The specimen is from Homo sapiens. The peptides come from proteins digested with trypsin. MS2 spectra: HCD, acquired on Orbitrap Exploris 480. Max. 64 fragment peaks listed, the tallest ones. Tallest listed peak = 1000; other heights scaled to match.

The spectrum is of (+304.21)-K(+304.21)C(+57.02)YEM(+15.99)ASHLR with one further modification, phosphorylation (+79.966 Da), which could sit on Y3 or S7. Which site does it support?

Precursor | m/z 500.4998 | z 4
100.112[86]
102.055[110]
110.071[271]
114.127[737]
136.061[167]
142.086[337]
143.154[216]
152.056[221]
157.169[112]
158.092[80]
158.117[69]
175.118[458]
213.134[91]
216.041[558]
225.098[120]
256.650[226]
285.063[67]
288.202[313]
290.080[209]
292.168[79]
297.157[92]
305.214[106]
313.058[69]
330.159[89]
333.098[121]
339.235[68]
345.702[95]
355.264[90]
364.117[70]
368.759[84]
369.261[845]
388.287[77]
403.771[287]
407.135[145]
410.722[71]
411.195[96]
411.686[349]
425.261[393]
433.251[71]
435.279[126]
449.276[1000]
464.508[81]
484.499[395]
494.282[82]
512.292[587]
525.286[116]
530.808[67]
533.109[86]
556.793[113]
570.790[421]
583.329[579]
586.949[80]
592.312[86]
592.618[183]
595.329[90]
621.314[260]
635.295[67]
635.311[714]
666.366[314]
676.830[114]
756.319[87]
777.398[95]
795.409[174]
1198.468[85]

Y3 is the site: (+304.21)-K(+304.21)C(+57.02)Y(+79.97)EM(+15.99)ASHLR. When tested against y4 at 512.292, y5 at 583.329 and b4++ at 635.311, the placement at Y3 holds and the placement at S7 does not.

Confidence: 0.99
Fragment matches:
| m/z | ion |
|---|---|
| 175.118 | y1 |
| 288.202 | y2 |
| 425.261 | y3 |
| 213.134 | y3++ |
| 512.292 | y4 |
| 256.650 | y4++ |
| 583.329 | y5 |
| 292.168 | y5++ |
| 369.261 | b1++ |
| 449.276 | b2++ |
| 570.790 | b3++ |
| 635.311 | b4++ |
| 158.092 | y1-NH3 |
| 494.282 | y4-H2O |
| 666.366 | y6-CH4SO |
| 795.409 | y7-CH4SO |
| 1198.468 | y9-CH4SO |
| 484.499 | parent-CH4SO++++ |
| 225.098 | int. SH |
| 533.109 | int. C(+57.02)Y(+79.97)E |
| 102.055 | imm. E |
| 110.071 | imm. H |
| 216.041 | imm. Y(ph) |
| 305.214 | tag ion |